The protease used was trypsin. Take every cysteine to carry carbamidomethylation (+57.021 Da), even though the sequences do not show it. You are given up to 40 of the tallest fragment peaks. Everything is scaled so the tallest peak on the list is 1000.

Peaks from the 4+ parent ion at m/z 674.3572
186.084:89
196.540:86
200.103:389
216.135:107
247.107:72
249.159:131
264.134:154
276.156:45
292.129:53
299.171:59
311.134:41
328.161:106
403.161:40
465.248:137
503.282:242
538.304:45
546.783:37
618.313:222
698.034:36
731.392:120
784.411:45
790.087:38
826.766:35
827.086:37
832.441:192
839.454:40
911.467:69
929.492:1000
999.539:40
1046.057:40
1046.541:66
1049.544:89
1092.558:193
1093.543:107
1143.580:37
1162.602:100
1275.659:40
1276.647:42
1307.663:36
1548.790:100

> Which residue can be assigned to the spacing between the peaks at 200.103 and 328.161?
They sit 128.058 apart, and that matches glutamine (Q) (residue mass 128.059).

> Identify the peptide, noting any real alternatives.
AQQYIGQLDKELSKYPTLN[+0.9840]NLEK, 95%

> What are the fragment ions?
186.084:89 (n/a)
196.540:86 (n/a)
200.103:389 (b2)
216.135:107 (SK internal)
247.107:72 (n/a)
249.159:131 (n/a)
264.134:154 (QY-CO internal)
276.156:45 (y2)
292.129:53 (QY internal)
299.171:59 (IGQ internal)
311.134:41 (b3-NH3)
328.161:106 (b3)
403.161:40 (n/a)
465.248:137 (y8 2+)
503.282:242 (y4)
538.304:45 (n/a)
546.783:37 (y9 2+)
618.313:222 (y5)
698.034:36 (n/a)
731.392:120 (y6)
784.411:45 (n/a)
790.087:38 (n/a)
826.766:35 (n/a)
827.086:37 (n/a)
832.441:192 (y7)
839.454:40 (y14 2+)
911.467:69 (n/a)
929.492:1000 (y8)
999.539:40 (n/a)
1046.057:40 (y18 2+)
1046.541:66 (n/a)
1049.544:89 (n/a)
1092.558:193 (y9)
1093.543:107 (n/a)
1143.580:37 (n/a)
1162.602:100 (n/a)
1275.659:40 (n/a)
1276.647:42 (n/a)
1307.663:36 (n/a)
1548.790:100 (n/a)